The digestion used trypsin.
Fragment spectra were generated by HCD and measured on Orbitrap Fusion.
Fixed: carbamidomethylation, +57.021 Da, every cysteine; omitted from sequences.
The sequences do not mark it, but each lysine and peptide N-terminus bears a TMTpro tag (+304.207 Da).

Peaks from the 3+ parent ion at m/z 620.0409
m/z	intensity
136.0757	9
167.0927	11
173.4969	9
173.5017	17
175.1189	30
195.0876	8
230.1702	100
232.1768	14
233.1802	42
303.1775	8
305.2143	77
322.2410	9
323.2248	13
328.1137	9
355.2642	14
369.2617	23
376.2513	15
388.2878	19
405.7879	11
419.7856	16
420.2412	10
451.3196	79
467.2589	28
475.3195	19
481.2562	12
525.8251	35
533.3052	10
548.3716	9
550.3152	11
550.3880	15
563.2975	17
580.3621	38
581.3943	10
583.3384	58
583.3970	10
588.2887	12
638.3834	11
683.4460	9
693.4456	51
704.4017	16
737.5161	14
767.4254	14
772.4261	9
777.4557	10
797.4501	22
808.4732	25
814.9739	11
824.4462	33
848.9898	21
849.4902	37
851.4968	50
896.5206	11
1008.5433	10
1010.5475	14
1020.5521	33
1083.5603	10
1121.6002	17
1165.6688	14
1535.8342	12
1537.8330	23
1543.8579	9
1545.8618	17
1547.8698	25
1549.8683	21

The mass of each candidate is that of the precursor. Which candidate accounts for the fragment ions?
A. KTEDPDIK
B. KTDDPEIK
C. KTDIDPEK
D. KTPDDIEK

Option D, KTPDDIEK. Matched b and y ion counts: 7 for A, 10 for B, 8 for C and 13 for D.

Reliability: 0.99
Peak labels: 305.2143 intact tag, 328.1137 internal PDD, 369.2617 b1^2+, 419.7856 b2^2+, 451.3196 y1, 525.8251 b4^2+, 580.3621 y2, 583.3384 b5^2+, 693.4456 y3, 704.4017 b7^2+, 737.5161 b1, 808.4732 y4, 1020.5521 y6, 1121.6002 y7, 1165.6688 b5